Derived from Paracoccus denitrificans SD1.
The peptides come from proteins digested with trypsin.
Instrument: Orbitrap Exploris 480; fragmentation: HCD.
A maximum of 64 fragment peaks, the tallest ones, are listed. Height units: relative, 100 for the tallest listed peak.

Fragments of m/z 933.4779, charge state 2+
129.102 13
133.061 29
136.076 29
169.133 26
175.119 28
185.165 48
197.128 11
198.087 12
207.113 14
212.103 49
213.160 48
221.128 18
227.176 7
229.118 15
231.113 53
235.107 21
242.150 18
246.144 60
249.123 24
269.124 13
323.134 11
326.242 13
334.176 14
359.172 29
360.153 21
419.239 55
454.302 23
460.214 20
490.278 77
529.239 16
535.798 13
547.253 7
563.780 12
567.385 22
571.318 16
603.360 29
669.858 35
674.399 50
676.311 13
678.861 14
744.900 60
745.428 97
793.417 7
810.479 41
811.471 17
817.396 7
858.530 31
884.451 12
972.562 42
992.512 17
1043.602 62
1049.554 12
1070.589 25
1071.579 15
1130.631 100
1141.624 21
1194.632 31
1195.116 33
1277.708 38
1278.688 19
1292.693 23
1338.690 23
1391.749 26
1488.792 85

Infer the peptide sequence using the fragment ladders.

The precursor appears at m/z 933.4779 with charge 2+; its neutral mass is 1864.941 Da.

Start at 19.018 (water plus a proton) and follow the y series from the C-terminus:
y1 175.119: +156.101 = R
y3 419.239: +244.120 = a gap (could be F + P, or L/I + M, in either order)
y4 490.278: +71.039 = A
y5 603.360: +113.082 = L/I
y6 674.399: +71.039 = A
y7 745.428: +71.029 = A
y8 858.530: +113.102 = L/I
y9 972.562: +114.032 = N
y10 1043.602: +71.040 = A
y11 1130.631: +87.029 = S
y12 1277.708: +147.077 = F
y13 1391.749: +114.041 = N
y14 1488.792: +97.043 = P
From the last y ion up to MH+: 377.16 = an open gap

Reading, N- to C-terminus: <377.16>PNFSANLAALA<244.120>R (unresolved stretches are given as masses). L stands for leucine or isoleucine, which have the same mass.

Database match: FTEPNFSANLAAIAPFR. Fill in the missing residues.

The gap of 377.16 is FTE, calculated 377.159.
The gap of 244.120 is PF, calculated 244.121.
Peptide mass: 1864.947 Da (calculated).

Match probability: 99%
Identified fragments: 175.119 y1 | 419.239 y3 | 490.278 y4 | 603.360 y5 | 674.399 y6 | 745.428 y7 | 858.530 y8 | 972.562 y9 | 1043.602 y10 | 1130.631 y11 | 1277.708 y12 | 1391.749 y13 | 1488.792 y14 | 744.900 y14++ | 249.123 b2 | 231.113 b2-H2O | 360.153 b3-H2O | 221.128 a2 | 207.113 internal-FS-CO | 212.103 internal-PN | 235.107 internal-FS | 359.172 internal-PNF